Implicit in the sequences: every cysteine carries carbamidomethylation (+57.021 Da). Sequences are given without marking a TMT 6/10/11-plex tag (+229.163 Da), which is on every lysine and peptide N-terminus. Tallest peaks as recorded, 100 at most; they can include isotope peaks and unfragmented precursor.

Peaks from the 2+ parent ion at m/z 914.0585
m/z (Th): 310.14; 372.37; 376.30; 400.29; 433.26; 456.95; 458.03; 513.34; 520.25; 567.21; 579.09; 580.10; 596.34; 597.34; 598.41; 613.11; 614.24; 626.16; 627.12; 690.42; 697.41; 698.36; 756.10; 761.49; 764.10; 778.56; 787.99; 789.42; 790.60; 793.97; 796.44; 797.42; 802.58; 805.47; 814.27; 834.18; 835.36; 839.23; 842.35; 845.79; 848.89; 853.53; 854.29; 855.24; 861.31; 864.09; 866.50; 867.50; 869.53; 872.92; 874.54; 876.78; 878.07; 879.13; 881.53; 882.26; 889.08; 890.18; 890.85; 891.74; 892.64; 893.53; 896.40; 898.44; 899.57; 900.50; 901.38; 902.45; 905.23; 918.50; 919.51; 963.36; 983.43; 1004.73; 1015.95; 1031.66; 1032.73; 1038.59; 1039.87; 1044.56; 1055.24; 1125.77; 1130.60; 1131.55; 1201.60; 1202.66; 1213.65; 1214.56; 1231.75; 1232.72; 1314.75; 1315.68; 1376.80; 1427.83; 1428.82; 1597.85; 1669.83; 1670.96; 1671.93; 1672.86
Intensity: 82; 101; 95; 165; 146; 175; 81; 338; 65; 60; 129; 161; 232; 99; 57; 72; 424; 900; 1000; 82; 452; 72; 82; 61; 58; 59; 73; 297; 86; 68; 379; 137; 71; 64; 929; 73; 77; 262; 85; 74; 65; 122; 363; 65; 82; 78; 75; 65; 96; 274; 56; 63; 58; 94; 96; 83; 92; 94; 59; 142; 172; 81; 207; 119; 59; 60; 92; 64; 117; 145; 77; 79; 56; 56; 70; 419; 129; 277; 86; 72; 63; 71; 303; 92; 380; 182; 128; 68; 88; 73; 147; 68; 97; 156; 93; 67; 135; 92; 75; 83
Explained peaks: 376.30 y_1 | 433.26 y_2 | 596.34 y_3 | 697.41 y_4 | 796.44 y_5 | 1038.59 y_7 | 1201.60 y_8 | 1314.75 y_9 | 1427.83 y_10 | 400.29 b_2 | 513.34 b_3 | 789.42 b_5 | 918.50 b_6 | 1031.66 b_7 | 1130.60 b_8 | 1231.75 b_9 | 778.56 y_5-H2O | 900.50 b_6-H2O | 1213.65 b_9-H2O | 1376.80 b_10-H2O | 372.37 a_2 | 761.49 a_5 | 905.23 precursor-H2O^2+ | 597.34 y_3 M+1 | 698.36 y_4 M+1 | 790.60 b_5 M+1 | 797.42 y_5 M+1 | 919.51 b_6 M+1 | 1032.73 b_7 M+1 | 1131.55 b_8 M+1 | 1202.66 y_8 M+1 | 1214.56 b_9-H2O M+1 | 1232.72 b_9 M+1 | 1315.68 y_9 M+1 | 1428.82 y_10 M+1
Best candidate: GILLYEIVTYGK
How sure: very strong
Alternatives: n/a
Modifications: only the fixed ones
Molecular formula: C82[13C]8H145N15[15N]2O22
Precursor mass error: +3.6 ppm
Matched intensity: 39%
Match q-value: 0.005
Protein: Tyrosine-protein kinase Lyn (LYN, P07948)
Protein positions: 430-441

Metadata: Biological source: Homo sapiens. Sample conditions: strain: OCI-AML3; material: cells. Digestion of the proteins employed trypsin. Dissociation method: CID. Fragment tolerance: 0.5 m/z.